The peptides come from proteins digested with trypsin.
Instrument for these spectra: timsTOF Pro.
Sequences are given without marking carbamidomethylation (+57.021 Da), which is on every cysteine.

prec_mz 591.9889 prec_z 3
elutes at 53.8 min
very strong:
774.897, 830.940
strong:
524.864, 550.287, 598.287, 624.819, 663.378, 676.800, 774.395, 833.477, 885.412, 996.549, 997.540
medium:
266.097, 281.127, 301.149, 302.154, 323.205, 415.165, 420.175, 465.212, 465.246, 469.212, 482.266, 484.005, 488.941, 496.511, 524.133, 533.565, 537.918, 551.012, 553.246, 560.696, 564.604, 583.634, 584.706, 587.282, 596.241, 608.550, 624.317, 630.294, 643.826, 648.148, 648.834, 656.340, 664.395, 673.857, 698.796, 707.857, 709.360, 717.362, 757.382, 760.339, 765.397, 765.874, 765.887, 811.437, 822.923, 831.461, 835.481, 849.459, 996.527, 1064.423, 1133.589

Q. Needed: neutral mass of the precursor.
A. With 1.00728 as the proton mass, (m/z − 1.00728) × 3 = 1772.945 Da.

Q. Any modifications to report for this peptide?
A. No, nothing to report.

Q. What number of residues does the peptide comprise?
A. Residue count: 15.

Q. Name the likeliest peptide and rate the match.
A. LINSVNHYGLLIDRF - high

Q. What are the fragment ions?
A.
550.287  y4
663.378  y5 +L
833.477  y7 +GL
996.549  y8 +Y
1133.589  y9 +H
624.317  y10²⁺ +N
673.857  y11²⁺ +V
717.362  y12²⁺ +S
774.395  y13²⁺ +N
830.940  y14²⁺ +I
765.397  y13-H2O²⁺
765.887  y13-NH3²⁺
323.205  b3-H2O
301.149  int(NSV)
774.897  y13²⁺+i